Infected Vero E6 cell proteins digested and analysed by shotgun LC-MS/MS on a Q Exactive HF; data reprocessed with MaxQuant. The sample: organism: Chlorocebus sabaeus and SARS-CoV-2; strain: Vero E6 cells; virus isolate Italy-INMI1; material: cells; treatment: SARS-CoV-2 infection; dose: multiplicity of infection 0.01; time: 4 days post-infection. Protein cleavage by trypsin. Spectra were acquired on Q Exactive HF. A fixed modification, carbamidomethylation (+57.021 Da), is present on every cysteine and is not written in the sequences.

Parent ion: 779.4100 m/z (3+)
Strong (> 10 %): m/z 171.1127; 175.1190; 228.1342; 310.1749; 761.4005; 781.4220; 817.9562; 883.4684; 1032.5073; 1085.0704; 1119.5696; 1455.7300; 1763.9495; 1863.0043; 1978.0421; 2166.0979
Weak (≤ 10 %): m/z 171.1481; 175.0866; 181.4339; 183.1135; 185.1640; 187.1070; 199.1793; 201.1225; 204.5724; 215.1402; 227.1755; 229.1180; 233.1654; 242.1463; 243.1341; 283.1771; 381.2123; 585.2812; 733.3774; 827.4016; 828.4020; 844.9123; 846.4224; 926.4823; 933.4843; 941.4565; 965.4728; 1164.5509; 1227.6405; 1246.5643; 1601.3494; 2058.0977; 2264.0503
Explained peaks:
171.1127: b2
183.1135: TV-H2O internal
187.1070: SV internal
199.1793: LL-CO internal
201.1225: TV internal
215.1402: LT internal
227.1755: LL internal
228.1342: b3
229.1180: VE internal
243.1341: EL internal
310.1749: y2
381.2123: y3
817.9562: y14^2
1763.9495: y15
1863.0043: y16
1978.0421: y17
2166.0979: y19
Proposed sequence: VAGMDVELTVEERNLLSVAYK (prob. 90%)
Formula: C102H170N26O34S | Calculated mass: 2335.2093 Da | Error: -0.5 ppm | Backbone bonds with an ion: 8 of 20